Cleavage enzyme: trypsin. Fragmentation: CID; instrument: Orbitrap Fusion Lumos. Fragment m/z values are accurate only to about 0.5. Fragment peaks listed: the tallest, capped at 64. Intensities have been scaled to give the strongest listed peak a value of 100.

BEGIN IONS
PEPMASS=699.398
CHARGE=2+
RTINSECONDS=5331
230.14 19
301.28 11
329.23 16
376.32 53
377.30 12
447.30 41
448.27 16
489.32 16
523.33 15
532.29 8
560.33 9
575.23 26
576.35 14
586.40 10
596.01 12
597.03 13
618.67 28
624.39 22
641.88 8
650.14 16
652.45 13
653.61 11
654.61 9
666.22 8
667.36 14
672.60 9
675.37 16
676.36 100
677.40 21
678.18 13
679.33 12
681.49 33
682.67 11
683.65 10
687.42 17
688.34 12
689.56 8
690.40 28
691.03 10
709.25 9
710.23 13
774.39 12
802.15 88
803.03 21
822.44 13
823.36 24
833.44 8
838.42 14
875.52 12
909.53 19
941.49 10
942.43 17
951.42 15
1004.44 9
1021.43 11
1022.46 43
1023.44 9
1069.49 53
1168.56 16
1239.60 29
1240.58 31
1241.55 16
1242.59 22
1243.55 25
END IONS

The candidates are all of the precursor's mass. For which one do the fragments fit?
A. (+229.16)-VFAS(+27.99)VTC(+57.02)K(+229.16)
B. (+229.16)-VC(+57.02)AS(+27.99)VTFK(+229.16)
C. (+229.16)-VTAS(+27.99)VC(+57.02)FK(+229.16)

Select B ((+229.16)-VC(+57.02)AS(+27.99)VTFK(+229.16)). How many b and y ions match? 4 for A, 13 for B and 7 for C.

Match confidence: probable
Identified fragments: 301.28: a1; 329.23: b1; 376.32: y1; 377.30: y1 M+1; 489.32: b2; 523.33: y2; 532.29: a3; 560.33: b3; 624.39: y3; 675.37: b4; 690.40: precursor-H2O^2+; 774.39: b5; 838.42: y5; 875.52: b6; 909.53: y6; 1004.44: b7-H2O; 1022.46: b7; 1023.44: b7 M+1; 1069.49: y7